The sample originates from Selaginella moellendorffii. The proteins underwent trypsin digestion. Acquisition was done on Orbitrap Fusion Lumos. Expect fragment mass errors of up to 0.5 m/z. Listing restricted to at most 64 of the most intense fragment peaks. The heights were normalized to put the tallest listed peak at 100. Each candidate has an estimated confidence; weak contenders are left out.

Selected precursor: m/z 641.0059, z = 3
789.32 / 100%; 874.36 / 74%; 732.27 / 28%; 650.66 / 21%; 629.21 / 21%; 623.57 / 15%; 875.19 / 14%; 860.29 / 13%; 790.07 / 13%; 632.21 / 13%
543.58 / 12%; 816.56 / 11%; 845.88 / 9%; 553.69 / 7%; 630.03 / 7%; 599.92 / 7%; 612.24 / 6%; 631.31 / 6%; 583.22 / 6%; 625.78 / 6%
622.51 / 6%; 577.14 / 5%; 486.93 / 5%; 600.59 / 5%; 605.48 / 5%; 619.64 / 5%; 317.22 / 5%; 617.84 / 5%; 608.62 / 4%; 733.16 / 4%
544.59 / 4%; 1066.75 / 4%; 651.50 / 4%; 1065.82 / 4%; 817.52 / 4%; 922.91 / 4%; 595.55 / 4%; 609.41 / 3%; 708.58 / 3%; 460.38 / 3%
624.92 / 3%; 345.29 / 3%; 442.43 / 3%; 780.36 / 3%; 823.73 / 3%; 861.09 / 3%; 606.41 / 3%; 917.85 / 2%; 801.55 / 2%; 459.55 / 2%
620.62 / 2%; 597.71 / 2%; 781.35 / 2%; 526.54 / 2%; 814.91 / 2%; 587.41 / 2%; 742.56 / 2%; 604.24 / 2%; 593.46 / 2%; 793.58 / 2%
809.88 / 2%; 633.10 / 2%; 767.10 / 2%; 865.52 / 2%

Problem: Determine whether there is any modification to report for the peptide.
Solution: Nope.

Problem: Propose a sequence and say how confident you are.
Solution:
#1 SSGINYTIIRPGGLSEEK	secure, 99%

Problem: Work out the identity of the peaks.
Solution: 816.56 y8; 486.93 y9++; 543.58 y10++; 599.92 y11++; 650.66 y12++; 732.27 y13++; 789.32 y14++; 845.88 y15++; 874.36 y16++; 345.29 b4; 622.51 b6; 587.41 y5-H2O; 817.52 y8 isotope

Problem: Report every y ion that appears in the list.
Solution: y8, y9, y10, y11, y12, y13, y14, y15 and y16.

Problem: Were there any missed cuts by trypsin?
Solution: Missed cleavages: none.

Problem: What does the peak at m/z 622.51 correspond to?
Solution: The ion observed at m/z 622.51 is b6. It represents the first 6 residues (SSGINY), charge 1+.

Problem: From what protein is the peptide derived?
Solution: NAD(P)-binding domain-containing protein (SELMODRAFT_83318, D8R145), residues 182 to 199; the same sequence is also encoded elsewhere (other genes: 2).